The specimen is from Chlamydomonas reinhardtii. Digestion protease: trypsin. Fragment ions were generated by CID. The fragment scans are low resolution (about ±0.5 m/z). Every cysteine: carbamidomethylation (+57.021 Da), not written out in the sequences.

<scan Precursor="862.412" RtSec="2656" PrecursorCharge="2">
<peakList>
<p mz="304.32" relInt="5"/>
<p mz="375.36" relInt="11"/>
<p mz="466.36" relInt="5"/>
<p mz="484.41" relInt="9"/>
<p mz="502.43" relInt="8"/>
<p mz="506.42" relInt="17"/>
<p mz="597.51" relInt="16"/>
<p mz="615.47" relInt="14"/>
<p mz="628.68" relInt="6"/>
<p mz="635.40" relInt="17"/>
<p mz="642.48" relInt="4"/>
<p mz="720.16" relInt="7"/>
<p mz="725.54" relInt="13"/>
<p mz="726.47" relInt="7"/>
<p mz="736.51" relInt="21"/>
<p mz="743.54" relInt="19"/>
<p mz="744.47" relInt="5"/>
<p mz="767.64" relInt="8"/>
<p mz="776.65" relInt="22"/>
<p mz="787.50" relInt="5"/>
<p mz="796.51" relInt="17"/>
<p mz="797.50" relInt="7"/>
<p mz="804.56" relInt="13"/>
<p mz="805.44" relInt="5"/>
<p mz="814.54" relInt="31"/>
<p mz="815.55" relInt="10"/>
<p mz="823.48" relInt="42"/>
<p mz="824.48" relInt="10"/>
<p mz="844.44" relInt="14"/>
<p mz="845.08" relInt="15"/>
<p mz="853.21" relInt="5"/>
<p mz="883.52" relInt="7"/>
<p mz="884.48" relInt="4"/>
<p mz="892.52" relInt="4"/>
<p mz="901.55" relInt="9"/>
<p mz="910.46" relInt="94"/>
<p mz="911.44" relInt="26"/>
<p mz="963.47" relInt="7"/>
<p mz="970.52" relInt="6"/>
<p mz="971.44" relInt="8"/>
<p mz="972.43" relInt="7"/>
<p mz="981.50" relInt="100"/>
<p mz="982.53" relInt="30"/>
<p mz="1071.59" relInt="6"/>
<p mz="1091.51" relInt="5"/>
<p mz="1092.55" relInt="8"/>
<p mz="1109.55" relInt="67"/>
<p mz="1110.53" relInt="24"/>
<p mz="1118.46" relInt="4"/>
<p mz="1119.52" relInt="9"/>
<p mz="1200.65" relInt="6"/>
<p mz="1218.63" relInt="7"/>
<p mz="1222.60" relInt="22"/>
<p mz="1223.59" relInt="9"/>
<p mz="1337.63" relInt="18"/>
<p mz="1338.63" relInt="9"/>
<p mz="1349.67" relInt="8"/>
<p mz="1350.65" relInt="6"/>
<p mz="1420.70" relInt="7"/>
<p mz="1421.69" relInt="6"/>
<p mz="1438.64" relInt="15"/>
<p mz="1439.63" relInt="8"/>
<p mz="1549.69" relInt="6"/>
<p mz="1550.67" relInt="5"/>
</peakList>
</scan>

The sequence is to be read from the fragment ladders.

With m/z 862.412 and charge 2+, the precursor has a neutral mass of 1722.809 Da.

Reading from the C-terminal end, the y series starts at water plus a proton (19.018):
y2 304.32: +285.30 = a gap that fits E + R, or V + W (order open)
y3 375.36: +71.04 = A
y4 506.42: +131.06 = M
y5 635.40: +128.98 = E
y6 736.51: +101.11 = T
y7 823.48: +86.97 = S
y8 910.46: +86.98 = S
y9 981.50: +71.04 = A
y10 1109.55: +128.05 = K/Q
y11 1222.60: +113.05 = L/I
y12 1337.63: +115.03 = D
y13 1438.64: +101.01 = T
What remains between the final y ion and the whole peptide (MH+)? 285.18 = a gap that fits E + R, or V + W (order open)

With a proton (1.007) as the starting point, the b ladder from the N-terminus reads:
b(n) 502.43: +501.42 = a gap that this step does not resolve
b(n) 615.47: +113.04 = L/I
b(n) 743.54: +128.07 = K/Q
b(n) 814.54: +71.00 = A
b(n) 901.55: +87.01 = S
b(n) 1218.63: +317.08 = a gap that fits M + W (order open)
b(n) 1349.67: +131.04 = M
b(n) 1549.69: +200.02 = a gap that fits A + E, or L/I + S, or T + V (order open)
MH+ less water exceeds the last b ion by 156.12, corresponding to R

The complement of y 304.32 lies 129.19 from b 1549.69: E

That gives [285.18 Da]TDL(K/Q)ASSTEMAER; these steps do not settle the rest. Each L may be isoleucine.

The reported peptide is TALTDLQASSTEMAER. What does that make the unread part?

- TAL: calculated 285.169, observed 285.18
Its calculated mass is 1722.809 Da, and the precursor gives 1722.809.

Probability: 99%
Fragment annotation:
y2	304.32
y3	375.36
b5-18	484.41
b5	502.43
y4	506.42
b6-18	597.51
b6	615.47
y5	635.40
y13^2	720.16
b7-18	725.54
y6	736.51
b7	743.54
b7+i	744.47
y14^2	776.65
b8-18	796.51
b8	814.54
b8+i	815.55
y7	823.48
y7+i	824.48
b9-18	883.52
y8-18	892.52
b9	901.55
y8	910.46
y8+i	911.44
y9-18	963.47
b10-18	970.52
y9	981.50
y9+i	982.53
b11-18	1071.59
y10-18	1091.51
y10-17	1092.55
y10	1109.55
y10+i	1110.53
b12-18	1200.65
b12	1218.63
y11	1222.60
y11+i	1223.59
y12	1337.63
y12+i	1338.63
b13	1349.67
b13+i	1350.65
y13	1438.64
y13+i	1439.63
b15	1549.69
b15+i	1550.67